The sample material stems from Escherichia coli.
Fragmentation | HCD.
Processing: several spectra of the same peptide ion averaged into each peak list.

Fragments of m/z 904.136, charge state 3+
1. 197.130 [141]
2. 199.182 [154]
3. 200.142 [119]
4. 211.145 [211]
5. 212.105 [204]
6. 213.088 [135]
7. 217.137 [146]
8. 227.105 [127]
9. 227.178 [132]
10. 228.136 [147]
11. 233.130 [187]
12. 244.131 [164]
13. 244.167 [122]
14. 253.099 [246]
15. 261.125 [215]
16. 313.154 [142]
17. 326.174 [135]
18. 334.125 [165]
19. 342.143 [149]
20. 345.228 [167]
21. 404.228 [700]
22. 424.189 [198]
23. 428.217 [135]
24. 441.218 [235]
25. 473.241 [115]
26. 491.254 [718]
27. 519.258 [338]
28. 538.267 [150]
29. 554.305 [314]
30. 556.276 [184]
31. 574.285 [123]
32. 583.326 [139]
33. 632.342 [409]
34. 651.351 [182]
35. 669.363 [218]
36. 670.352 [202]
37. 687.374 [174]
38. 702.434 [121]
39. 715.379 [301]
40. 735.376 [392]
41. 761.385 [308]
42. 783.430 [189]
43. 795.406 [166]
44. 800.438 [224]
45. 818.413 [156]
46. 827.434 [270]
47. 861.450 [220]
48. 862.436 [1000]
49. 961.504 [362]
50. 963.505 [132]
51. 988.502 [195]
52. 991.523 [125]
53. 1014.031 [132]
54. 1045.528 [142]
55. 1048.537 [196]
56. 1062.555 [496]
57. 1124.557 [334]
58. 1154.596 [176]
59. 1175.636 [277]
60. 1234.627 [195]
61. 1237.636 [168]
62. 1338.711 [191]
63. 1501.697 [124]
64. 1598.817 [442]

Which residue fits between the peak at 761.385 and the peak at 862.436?
Here the gap is 101.051, a match for threonine (T) with its residue mass of 101.048.

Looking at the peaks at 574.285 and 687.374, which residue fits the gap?
The difference is 113.089, which corresponds to leucine or isoleucine (L/I), residue mass 113.084.

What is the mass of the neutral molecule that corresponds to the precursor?
By the relation M = (m/z − 1.00728) × 3, M is 2709.386 Da.

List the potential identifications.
{"SANSLTLINPTPYYLTVTELN[Deamidated]AGTR": "99%"}

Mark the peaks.
404.23 y4; 519.26 y5; 632.34 y6; 761.39 y7; 862.44 y8; 961.50 y9; 1062.56 y10; 1175.64 y11; 1338.71 y12; 1598.82 y14; 473.24 b5; 574.29 b6; 687.37 b7; 1045.53 y10-NH3; 342.14 b4-H2O; 556.28 b6-H2O; 669.36 b7-H2O; 670.35 b7-NH3; 783.43 b8-NH3; 199.18 LI-CO internal; 200.14 IN-CO internal; 212.11 NP internal; 227.18 LI internal; 228.14 IN internal; 233.13 PY-CO internal; 261.13 PY internal; 313.15 NPT internal; 424.19 PYY internal; 735.38 PTPYYL internal

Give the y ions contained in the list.
y4, y5, y6, y7, y8, y9, y10, y11, y12 and y14.